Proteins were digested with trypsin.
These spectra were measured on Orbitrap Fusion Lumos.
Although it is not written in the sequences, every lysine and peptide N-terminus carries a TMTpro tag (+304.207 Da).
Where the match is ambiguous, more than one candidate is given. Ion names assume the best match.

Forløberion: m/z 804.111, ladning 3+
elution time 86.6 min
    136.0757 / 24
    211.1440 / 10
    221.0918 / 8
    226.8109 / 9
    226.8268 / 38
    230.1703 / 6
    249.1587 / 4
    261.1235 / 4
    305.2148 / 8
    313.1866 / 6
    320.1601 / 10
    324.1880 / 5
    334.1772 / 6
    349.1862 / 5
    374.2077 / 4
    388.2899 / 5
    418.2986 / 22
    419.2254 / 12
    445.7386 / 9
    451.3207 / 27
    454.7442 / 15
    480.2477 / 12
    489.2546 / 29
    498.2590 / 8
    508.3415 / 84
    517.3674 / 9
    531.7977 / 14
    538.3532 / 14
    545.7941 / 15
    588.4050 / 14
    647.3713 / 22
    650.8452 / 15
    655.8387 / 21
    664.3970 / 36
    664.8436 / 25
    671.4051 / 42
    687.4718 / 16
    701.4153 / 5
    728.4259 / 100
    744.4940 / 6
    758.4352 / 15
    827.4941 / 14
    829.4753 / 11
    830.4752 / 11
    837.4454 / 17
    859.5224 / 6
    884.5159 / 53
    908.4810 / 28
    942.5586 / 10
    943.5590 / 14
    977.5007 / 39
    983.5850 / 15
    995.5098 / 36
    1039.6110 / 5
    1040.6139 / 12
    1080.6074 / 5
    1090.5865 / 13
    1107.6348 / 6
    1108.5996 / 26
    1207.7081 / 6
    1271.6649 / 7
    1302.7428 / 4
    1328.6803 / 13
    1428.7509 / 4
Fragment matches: 136.0757 -> Imm-Y; 221.0918 -> internal-YG; 305.2148 -> whole tag; 313.1866 -> internal-GVVG; 320.1601 -> internal-YGV; 334.1772 -> internal-IYG; 418.2986 -> b1; 451.3207 -> y1; 508.3415 -> y2; 647.3713 -> b3; 671.4051 -> y3; 728.4259 -> y4; 827.4941 -> y5; 837.4454 -> b4; 884.5159 -> y6; 908.4810 -> b5; 977.5007 -> b6-H2O; 983.5850 -> y7; 995.5098 -> b6; 1080.6074 -> a7; 1090.5865 -> b7-H2O; 1108.5996 -> b7; 1271.6649 -> b8; 1302.7428 -> y10; 1328.6803 -> b9
Best hit: INDW(kyn)ASIYGVVGVGYGK
Assignment confidence: 0.90
Mods: oxidation to kynurenine on W4; Neutral mass: 2409.311 Da; Residues the ladder does not order: N2-D3